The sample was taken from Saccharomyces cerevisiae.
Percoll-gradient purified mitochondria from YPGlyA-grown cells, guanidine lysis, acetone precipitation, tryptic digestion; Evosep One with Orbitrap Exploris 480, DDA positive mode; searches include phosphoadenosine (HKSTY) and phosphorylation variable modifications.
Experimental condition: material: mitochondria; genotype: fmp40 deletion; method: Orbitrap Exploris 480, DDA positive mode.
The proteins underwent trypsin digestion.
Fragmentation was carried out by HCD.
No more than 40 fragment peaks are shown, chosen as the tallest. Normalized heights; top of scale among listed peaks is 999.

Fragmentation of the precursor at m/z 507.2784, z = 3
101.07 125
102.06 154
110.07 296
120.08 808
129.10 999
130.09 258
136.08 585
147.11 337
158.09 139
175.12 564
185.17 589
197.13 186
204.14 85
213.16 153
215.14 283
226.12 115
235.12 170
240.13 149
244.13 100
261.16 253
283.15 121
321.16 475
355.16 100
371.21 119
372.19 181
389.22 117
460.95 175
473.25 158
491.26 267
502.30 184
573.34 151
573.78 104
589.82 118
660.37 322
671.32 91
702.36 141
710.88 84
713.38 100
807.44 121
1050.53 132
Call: VLEKDQFSALQNK
Chance of being right: 99%
Other contenders: -
Mods: none
Calculated monoisotopic mass: 1518.8042 Da
Precursor error: +6.0 ppm
Backbone bonds with an ion: 11 of 12
Protein match: Uncharacterized mitochondrial outer membrane protein YPR098C (YPR098C, Q06089)
Protein positions: 34-46
Protein's organism: Saccharomyces cerevisiae
Fragment matches: 101.07: immonium Q, 102.06: immonium E, 120.08: immonium F, 129.10: y1-18, 130.09: y1-17, 147.11: y1, 185.17: a2, 213.16: b2, 244.13: y2-17, 261.16: y2, 371.21: y3-18, 372.19: y3-17, 389.22: y3, 502.30: y4, 573.34: y5, 589.82: y10^2+, 660.37: y6, 702.36: y12-17^2+, 710.88: y12^2+, 713.38: b6, 807.44: y7, 1050.53: y9